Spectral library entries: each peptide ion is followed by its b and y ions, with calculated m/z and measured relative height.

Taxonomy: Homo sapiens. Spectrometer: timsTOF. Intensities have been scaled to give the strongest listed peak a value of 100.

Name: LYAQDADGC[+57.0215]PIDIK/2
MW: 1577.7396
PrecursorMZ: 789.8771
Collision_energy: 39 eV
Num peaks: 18
277.155 100 b(2)
348.192 30 b(3)
375.224 53 y(3)
476.250 37 b(4)
488.308 45 y(4)
585.361 44 y(5)
591.277 66 b(5)
662.314 7 b(6)
745.391 44 y(6)
777.341 53 b(7)
802.413 48 y(7)
917.440 50 y(8)
988.477 56 y(9)
994.393 40 b(9)
1103.504 100 y(10)
1231.562 40 y(11)
1302.599 50 y(12)
1465.663 35 y(13)

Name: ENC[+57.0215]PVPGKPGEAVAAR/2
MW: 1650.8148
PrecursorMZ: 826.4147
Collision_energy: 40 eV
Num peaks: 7
404.123 62 b(3)
487.299 48 y(5)
616.341 95 y(6)
770.416 54 y(8)
882.414 32 b(8)
898.510 58 y(9)
1052.585 100 y(11)

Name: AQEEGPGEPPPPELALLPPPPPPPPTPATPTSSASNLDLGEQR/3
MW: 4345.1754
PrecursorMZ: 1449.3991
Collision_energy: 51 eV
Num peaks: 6
432.220 38 y(3)
798.326 98 b(8)
872.429 66 y(17)^2
944.480 74 y(8)
1165.585 38 y(23)^2
1311.164 100 y(26)^2

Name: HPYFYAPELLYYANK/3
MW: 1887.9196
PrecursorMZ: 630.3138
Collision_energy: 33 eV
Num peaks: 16
235.119 53 b(2)
332.193 41 y(3)
390.179 100 b(6)^2
495.256 56 y(4)
503.227 24 b(8)^2
545.251 85 b(4)
616.311 63 b(10)^2
658.320 67 y(5)
708.314 28 b(5)
771.404 35 y(6)
779.351 76 b(6)
779.374 34 b(12)^2
884.488 43 y(7)
1005.446 11 b(8)
1013.530 40 y(8)
1110.583 15 y(9)

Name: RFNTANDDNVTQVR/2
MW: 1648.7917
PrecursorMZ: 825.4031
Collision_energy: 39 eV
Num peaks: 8
704.347 45 b(6)
716.405 44 y(6)
819.374 100 b(7)
831.432 25 y(7)
934.401 67 b(8)
946.459 37 y(8)
1060.502 34 y(9)
1493.698 10 y(13)

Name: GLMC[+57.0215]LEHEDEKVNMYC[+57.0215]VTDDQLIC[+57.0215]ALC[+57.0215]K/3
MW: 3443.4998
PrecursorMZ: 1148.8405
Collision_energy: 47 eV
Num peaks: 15
302.153 100 b(3)
651.295 26 y(5)
764.379 99 y(6)
778.348 94 b(13)^2
841.370 83 b(7)
843.868 90 b(14)^2
877.463 82 y(7)
925.400 88 b(15)^2
1085.439 66 b(9)
1120.549 62 y(9)
1162.986 55 b(19)^2
1214.482 48 b(10)
1235.576 63 y(10)
1336.624 83 y(11)
1371.105 61 y(22)^2

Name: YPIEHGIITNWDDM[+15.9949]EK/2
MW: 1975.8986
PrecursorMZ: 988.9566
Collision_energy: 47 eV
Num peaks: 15
374.207 88 b(3)
423.191 89 y(3)
503.250 76 b(4)
538.218 58 y(4)
653.245 94 y(5)
697.330 89 b(6)
839.324 49 y(6)
923.499 58 b(8)
953.367 24 y(7)
1024.546 47 b(9)
1054.415 43 y(8)
1138.589 39 b(10)
1324.668 24 b(11)
1439.695 100 b(12)
1474.663 59 y(12)

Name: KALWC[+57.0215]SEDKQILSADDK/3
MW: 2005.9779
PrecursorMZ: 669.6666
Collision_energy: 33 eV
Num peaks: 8
262.140 92 y(2)
448.204 57 y(4)
623.798 100 b(10)^2
648.320 69 y(6)
754.849 95 y(13)^2
761.404 89 y(7)
847.888 66 y(14)^2
990.435 59 b(8)

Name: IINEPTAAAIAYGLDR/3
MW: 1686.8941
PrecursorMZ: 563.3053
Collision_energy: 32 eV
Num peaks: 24
227.175 11 b(2)
312.161 8 y(5)^2
341.218 8 b(3)
403.230 9 y(3)
404.222 3 y(7)^2
460.251 61 y(4)
470.261 16 b(4)
567.314 7 b(5)
609.828 1 y(12)^2
623.315 65 y(5)
668.361 6 b(6)
694.352 100 y(6)
739.398 12 b(7)
807.436 7 y(7)
810.436 20 b(8)
878.473 5 y(8)
881.473 16 b(9)
949.510 5 y(9)
994.557 8 b(10)
1020.547 4 y(10)
1065.594 5 b(11)
1121.595 5 y(11)
1218.648 2 y(12)
1347.690 1 y(13)

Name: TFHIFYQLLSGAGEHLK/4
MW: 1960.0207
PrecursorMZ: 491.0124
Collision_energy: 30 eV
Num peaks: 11
386.182 67 b(3)
397.256 9 y(3)
499.266 100 b(4)
583.320 76 y(5)
646.335 75 b(5)
654.357 57 y(6)
658.354 60 y(12)^2
711.378 56 y(7)
798.410 62 y(8)
809.398 9 b(6)
911.495 11 y(9)

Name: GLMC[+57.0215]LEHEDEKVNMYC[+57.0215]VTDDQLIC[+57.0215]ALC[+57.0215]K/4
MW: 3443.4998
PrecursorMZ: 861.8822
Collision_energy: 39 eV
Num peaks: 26
302.153 65 b(3)
307.143 66 y(2)
382.693 67 y(6)^2
420.228 21 y(3)
491.265 70 y(4)
503.265 57 y(8)^2
575.268 37 b(5)
651.295 61 y(5)
671.792 7 b(11)^2
721.326 86 b(12)^2
764.379 73 y(6)
841.370 100 b(7)
843.868 46 b(14)^2
877.463 24 y(7)
925.400 81 b(15)^2
970.412 70 b(8)
1005.415 53 b(16)^2
1005.522 39 y(8)
1054.949 54 b(17)^2
1120.549 63 y(9)
1162.986 29 b(19)^2
1220.500 67 b(20)^2
1284.529 44 b(21)^2
1336.624 17 y(11)
1341.071 55 b(22)^2
1342.577 63 b(11)

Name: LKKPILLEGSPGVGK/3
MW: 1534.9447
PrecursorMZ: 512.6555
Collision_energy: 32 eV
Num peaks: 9
303.203 100 y(3)
360.224 83 y(4)
457.277 90 y(5)
544.309 69 y(6)
580.418 62 b(5)
601.330 62 y(7)
693.502 26 b(6)
730.373 51 y(8)
843.457 89 y(9)

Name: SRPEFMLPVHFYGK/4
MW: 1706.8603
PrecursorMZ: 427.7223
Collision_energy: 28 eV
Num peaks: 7
367.198 51 y(3)
424.227 42 y(7)^2
470.236 100 b(4)
617.304 53 b(5)
651.325 62 y(5)
750.393 35 y(6)
847.446 43 y(7)

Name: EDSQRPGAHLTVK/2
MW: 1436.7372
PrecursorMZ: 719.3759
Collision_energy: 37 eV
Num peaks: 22
245.077 11 b(2)
246.181 25 y(2)
332.109 7 b(3)
347.229 100 y(3)
460.167 5 b(4)
460.313 44 y(4)
597.372 24 y(5)
616.269 58 b(5)
668.409 2 y(6)
713.321 5 b(6)
725.430 8 y(7)
770.343 8 b(7)
822.483 38 y(8)
841.380 54 b(8)
978.439 46 b(9)
978.584 10 y(9)
1091.523 49 b(10)
1106.643 5 y(10)
1192.571 19 b(11)
1193.675 2 y(11)
1291.639 11 b(12)
1308.702 4 y(12)